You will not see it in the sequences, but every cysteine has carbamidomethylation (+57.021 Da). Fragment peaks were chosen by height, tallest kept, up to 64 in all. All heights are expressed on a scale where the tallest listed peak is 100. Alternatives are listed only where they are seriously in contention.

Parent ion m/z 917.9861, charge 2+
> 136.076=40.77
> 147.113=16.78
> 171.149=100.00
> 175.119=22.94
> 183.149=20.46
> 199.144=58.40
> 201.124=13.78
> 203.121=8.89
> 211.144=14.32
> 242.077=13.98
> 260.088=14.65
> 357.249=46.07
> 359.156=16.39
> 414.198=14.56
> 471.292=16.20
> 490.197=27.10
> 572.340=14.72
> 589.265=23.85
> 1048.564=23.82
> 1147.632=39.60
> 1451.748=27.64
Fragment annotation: 147.113 is y1, 357.249 is y3, 471.292 is y4, 572.340 is y5, 1048.564 is y9, 1147.632 is y10, 199.144 is b2, 589.265 is b6, 171.149 is a2, 183.149 is int(PL-CO), 201.124 is int(VT), 211.144 is int(PL), 242.077 is int(GSD-H2O), 260.088 is int(GSD), 359.156 is int(VGSD)
Proposed sequence: VVGSDMVVTVEFTNPLK, 99%
PTMs: none | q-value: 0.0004 | Protein match: Coagulation factor XIII A chain (F13A1, F6UZI2) | Position in protein: 642-658 | Protein's organism: Equus caballus

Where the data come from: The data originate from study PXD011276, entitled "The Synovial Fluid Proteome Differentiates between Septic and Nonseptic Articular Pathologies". The specimen is from Equus caballus. Conditions of this sample: material: synovial fluid; health: healthy; collection: post mortem, abattoir; extract: ProteoMiner low-abundance protein enrichment, on-bead tryptic digest. Proteolysis was carried out with trypsin. MS/MS acquired on Q Exactive.